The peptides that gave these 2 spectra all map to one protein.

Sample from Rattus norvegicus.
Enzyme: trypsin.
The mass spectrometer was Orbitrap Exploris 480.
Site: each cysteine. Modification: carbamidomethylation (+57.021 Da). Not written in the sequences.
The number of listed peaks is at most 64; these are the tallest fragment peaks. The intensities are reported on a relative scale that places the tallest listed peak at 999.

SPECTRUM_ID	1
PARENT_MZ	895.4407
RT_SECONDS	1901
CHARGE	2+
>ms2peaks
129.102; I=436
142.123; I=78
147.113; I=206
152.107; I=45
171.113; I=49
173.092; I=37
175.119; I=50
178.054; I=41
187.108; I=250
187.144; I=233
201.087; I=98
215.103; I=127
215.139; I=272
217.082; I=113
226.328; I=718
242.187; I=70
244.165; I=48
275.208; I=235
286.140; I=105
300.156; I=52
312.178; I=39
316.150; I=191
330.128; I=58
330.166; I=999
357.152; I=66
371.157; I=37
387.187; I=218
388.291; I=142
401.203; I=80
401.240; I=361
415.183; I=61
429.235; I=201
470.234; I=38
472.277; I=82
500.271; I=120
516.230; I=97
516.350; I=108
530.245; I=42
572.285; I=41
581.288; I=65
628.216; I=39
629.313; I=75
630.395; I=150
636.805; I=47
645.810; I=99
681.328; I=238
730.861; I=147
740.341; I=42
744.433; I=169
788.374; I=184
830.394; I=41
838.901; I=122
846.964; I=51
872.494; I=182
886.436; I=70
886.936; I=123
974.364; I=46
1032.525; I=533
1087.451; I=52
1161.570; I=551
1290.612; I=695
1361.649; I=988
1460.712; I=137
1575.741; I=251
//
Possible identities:
1. LTDVAEECQNNQLKK	0.99
Peak annotations: 330.166 b3, 1361.649 y11, 1290.612 y10, 1161.570 y9, 1032.525 y8, 129.102 y1-H2O, 401.240 a4, 215.139 b2, 1575.741 y13, 187.108 int. DV-CO, 681.328 y11++, 275.208 y2, 187.144 a2, 387.187 int. TDVA, 147.113 y1, 429.235 b4, 316.150 int. TDV, 788.374 y13++, 872.494 y7, 744.433 y6, 630.395 y5, 730.861 y12++, 388.291 y3, 1460.712 y12, 215.103 int. DV, 886.936 parent-NH3++, 838.901 y14++, 500.271 b5, 217.082 int. TD, 516.350 y4, 286.140 int. DVA, 645.810 y10++, 201.087 int. AE, 472.277 a5, 629.313 b6, 242.187 int. LK, 886.436 parent-H2O++, 357.152 int. QNN, 581.288 y9++, 415.183 int. DVAE, 330.128 int. AEE, 300.156 int. VAE, 171.113 int. VA, 636.805 y10-H2O++, 740.341 b7-H2O, 572.285 y9-H2O++, 830.394 y14-NH3++, 470.234 int. NNQL, 173.092 int. AE-CO

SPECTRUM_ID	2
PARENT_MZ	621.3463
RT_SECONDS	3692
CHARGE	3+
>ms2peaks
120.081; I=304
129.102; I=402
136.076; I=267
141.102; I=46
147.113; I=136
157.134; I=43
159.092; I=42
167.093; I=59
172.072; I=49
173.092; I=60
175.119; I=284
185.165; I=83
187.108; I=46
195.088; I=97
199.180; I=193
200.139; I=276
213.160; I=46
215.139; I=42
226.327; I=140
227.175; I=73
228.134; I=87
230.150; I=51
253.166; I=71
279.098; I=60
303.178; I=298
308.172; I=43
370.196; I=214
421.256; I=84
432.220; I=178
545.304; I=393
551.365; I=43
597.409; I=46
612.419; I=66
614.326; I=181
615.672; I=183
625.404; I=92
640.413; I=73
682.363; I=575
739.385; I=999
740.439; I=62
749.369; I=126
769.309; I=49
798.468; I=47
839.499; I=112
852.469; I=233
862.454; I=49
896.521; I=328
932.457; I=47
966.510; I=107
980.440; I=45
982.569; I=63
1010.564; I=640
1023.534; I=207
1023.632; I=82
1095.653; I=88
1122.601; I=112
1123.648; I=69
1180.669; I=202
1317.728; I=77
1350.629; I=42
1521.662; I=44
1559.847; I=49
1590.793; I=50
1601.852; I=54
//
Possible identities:
1. LRELLDVGNIGHLEQR	0.99
Peak annotations: 739.385 y6, 1010.564 b9, 682.363 y5, 545.304 y4, 896.521 b8, 303.178 y2, 175.119 y1, 200.139 int. NI-CO, 852.469 y7, 370.196 y6++, 1023.534 y9, 1180.669 b11, 199.180 int. LL-CO, 615.672 parent-NH3+++, 432.220 y3, 1122.601 y10, 839.499 b7, 966.510 y8, 195.088 int. GH, 625.404 b5, 1095.653 a10, 228.134 int. NI, 421.256 int. IGHL, 1317.728 b12, 227.175 int. LL, 253.166 b2-NH3, 1123.648 b10, 982.569 a9, 167.093 int. GH-CO, 172.072 int. GN, 1559.847 b14, 597.409 a5, 308.172 int. IGH

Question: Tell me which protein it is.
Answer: 1-phosphatidylinositol 4,5-bisphosphate phosphodiesterase beta-1 (Plcb1, P10687).

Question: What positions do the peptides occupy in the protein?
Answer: LRELLDVGNIGHLEQR (86-101), LTDVAEECQNNQLKK (1042-1056).

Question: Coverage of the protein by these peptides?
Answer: 31 of the 1216 residues, or 3%.